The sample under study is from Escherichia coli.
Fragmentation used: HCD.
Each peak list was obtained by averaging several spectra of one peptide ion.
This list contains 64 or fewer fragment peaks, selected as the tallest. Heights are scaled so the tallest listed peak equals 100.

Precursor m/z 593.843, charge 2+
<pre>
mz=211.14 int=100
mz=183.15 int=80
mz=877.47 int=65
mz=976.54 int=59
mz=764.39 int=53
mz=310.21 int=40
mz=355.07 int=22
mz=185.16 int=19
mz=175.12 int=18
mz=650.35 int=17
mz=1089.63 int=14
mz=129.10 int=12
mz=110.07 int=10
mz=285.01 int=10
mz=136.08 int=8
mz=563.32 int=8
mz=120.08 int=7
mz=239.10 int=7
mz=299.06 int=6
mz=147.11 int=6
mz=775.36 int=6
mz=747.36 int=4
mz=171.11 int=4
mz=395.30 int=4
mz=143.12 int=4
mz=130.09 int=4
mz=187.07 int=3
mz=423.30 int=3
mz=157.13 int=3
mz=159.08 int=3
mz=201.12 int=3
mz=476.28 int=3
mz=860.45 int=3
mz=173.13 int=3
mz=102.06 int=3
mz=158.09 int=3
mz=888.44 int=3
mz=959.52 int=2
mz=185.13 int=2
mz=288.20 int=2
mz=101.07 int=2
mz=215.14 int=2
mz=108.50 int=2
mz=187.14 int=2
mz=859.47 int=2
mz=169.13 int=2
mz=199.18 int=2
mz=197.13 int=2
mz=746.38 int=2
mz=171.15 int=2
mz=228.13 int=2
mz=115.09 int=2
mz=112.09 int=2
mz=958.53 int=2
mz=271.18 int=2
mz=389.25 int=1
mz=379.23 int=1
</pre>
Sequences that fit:
  PLVINSSSTIR - firm
PTMs: none; Elemental formula: C51H91N15O17; Calculated mass: 1185.6717 Da; Matched intensity: 75%; From protein: NAD kinase (nadK, P0A7B3); Order taken from the database: none
Assignments: 112.09 (immonium R-NH3), 158.09 (y(1)-NH3), 175.12 (y(1)), 183.15 (a(2)), 187.14 (int(TI-CO)), 197.13 (int(TI-H2O)), 211.14 (b(2)), 215.14 (int(TI)), 228.13 (int(IN)), 271.18 (y(2)-NH3), 288.20 (y(2)), 310.21 (b(3)), 389.25 (y(3)), 395.30 (a(4)), 423.30 (b(4)), 476.28 (y(4)), 563.32 (y(5)), 650.35 (y(6)), 746.38 (y(7)-H2O), 747.36 (y(7)-NH3), 764.39 (y(7)), 859.47 (y(8)-H2O), 860.45 (y(8)-NH3), 877.47 (y(8)), 958.53 (y(9)-H2O), 959.52 (y(9)-NH3), 976.54 (y(9)), 1089.63 (y(10))